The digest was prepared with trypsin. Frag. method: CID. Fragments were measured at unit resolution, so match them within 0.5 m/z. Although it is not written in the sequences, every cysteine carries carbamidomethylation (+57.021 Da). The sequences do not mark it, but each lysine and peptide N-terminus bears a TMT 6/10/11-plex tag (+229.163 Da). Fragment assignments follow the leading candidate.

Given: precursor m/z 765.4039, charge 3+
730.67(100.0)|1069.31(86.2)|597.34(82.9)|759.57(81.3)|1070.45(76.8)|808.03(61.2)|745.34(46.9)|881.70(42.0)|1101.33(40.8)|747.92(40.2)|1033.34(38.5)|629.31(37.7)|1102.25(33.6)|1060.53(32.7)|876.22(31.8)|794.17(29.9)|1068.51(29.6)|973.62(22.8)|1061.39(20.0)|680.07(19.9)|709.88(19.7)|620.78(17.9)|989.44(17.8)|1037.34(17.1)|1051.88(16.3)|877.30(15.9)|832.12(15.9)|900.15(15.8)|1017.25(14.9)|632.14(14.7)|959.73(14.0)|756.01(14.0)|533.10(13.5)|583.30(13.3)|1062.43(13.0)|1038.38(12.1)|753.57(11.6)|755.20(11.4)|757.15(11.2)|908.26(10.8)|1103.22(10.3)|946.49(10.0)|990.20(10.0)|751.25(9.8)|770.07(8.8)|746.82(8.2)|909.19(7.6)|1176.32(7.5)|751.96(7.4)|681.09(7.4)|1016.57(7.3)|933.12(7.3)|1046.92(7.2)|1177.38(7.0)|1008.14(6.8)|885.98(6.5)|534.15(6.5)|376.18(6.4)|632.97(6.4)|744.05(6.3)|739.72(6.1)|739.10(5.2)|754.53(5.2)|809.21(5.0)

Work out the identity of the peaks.
376.18 [a2+], 533.10 [b3+], 534.15 [b3+ 13C], 597.34 [b8++], 629.31 [y11++], 632.14 [b4+], 632.97 [b4+ 13C], 680.07 [y6+], 681.09 [y6+ 13C], 709.88 [b10++], 745.34 [b5+], 759.57 [p-H2O+++], 808.03 [b12++], 832.12 [y14++], 876.22 [y8+], 877.30 [y8+ 13C], 881.70 [y15++], 900.15 [b14++], 908.26 [b6+], 909.19 [b6+ 13C], 973.62 [b15++], 989.44 [y17++], 1017.25 [b16++], 1037.34 [b7+], 1038.38 [b7+ 13C], 1051.88 [b17-NH3++ or b17-H2O++], 1060.53 [b17++], 1101.33 [y10+], 1102.25 [y10+ 13C], 1176.32 [b8-NH3+], 1177.38 [b8-NH3+ 13C]

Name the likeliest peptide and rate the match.
SSEVLYERPQPVPSFSSR (0.99)